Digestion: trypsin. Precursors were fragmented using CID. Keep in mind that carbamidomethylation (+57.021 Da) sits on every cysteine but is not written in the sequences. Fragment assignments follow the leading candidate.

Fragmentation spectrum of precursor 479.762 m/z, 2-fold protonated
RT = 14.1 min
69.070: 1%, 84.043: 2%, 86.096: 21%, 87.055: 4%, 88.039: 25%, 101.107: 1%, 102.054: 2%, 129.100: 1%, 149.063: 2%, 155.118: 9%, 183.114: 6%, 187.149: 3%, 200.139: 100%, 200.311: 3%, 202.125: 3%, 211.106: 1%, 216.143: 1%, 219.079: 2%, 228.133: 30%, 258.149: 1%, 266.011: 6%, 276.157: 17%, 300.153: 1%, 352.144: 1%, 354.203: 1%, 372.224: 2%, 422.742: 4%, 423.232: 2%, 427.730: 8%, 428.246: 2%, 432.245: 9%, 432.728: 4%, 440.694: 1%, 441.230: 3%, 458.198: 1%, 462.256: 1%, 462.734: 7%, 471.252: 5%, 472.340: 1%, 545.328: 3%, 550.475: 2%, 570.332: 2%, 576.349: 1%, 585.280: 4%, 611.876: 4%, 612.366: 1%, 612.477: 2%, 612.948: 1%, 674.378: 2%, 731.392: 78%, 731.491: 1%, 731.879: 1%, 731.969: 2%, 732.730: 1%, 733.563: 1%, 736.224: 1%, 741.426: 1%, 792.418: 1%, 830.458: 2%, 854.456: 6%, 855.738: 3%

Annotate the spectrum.
276.157: y2
432.245: y4
545.328: y5
731.392: y7
422.742: y8^2+
228.133: b2
129.100: y1-H2O
211.106: b2-NH3
87.055: a1
200.139: a2
471.252: prec-NH3^2+
300.153: int. IGE
84.043: immonium E-H2O
86.096: immonium L/I
101.107: immonium K
102.054: immonium E

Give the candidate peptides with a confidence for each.
NIGELGVEK (confidence 99%)

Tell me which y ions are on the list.
y2, y4, y5, y7 and y8.

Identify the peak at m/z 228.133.
The ion b2 gives the peak at m/z 228.133; it corresponds to the first 2 residues (NI), charge 1+.

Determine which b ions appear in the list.
b2.